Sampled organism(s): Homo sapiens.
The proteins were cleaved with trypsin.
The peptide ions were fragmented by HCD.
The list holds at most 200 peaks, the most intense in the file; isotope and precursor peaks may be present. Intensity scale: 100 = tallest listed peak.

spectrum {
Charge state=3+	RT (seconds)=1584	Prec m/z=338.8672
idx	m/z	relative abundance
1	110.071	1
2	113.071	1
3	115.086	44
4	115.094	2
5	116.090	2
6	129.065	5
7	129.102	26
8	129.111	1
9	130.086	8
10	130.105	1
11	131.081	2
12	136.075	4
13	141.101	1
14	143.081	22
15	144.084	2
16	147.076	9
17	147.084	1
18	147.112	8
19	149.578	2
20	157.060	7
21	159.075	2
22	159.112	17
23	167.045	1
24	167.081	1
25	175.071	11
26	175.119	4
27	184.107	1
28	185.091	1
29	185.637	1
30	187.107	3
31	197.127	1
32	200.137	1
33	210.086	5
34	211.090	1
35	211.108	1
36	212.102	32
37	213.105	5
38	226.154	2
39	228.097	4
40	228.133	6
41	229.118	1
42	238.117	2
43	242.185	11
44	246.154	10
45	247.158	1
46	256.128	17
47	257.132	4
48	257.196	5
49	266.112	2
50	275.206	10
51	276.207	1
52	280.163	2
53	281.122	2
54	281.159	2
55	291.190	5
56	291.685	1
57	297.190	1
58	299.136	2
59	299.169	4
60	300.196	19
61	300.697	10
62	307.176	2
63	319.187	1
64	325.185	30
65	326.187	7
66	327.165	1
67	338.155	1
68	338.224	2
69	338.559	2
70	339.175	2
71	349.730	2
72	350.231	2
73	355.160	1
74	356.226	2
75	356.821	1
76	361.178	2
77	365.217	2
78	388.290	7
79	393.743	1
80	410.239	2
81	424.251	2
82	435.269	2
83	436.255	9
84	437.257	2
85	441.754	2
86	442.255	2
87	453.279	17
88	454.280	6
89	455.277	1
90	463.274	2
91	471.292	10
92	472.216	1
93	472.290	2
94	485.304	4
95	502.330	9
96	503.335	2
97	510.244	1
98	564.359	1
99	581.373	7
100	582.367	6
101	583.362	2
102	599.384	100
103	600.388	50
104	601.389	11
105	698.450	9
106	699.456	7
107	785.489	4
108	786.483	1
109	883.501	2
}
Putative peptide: AASSVPNLKK (high)
Modifications: none
Precursor error: -7.1 ppm
Taxon: Homo sapiens
Peak labels:
147.112,y(1)+
275.206,y(2)+
388.290,y(3)+
502.330,y(4)+
599.384,y(5)+
300.196,y(5)++
698.450,y(6)+
349.730,y(6)++
785.489,y(7)+
143.081,b(2)+
129.102,y(1)-H2O+
130.086,y(1)-NH3+
257.196,y(2)-H2O+
485.304,y(4)-NH3+
291.685,y(5)-NH3++
463.274,y(9)-H2O++
212.102,b(3)-H2O+
299.136,b(4)-H2O+
115.086,a(2)+
131.081,AS-CO internal
147.076,SS-CO internal
157.060,SS-H2O internal
159.075,AS internal
159.112,SV-CO internal
175.071,SS internal
187.107,SV internal
197.127,VP internal
200.137,NL-CO internal
228.133,NL internal
242.185,LK internal
325.185,PNL internal
356.226,NLK internal
424.251,VPNL internal
453.279,PNLK internal
116.090,a(2)+ iso1
130.105,y(1)-H2O+ iso1
144.084,b(2)+ iso1
213.105,b(3)-H2O+ iso1
276.207,y(2)+ iso1
300.697,y(5)++ iso1
326.187,PNL internal iso1
350.231,y(6)++ iso1
454.280,PNLK internal iso1
503.335,y(4)+ iso1
600.388,y(5)+ iso1
601.389,y(5)+ iso2
699.456,y(6)+ iso1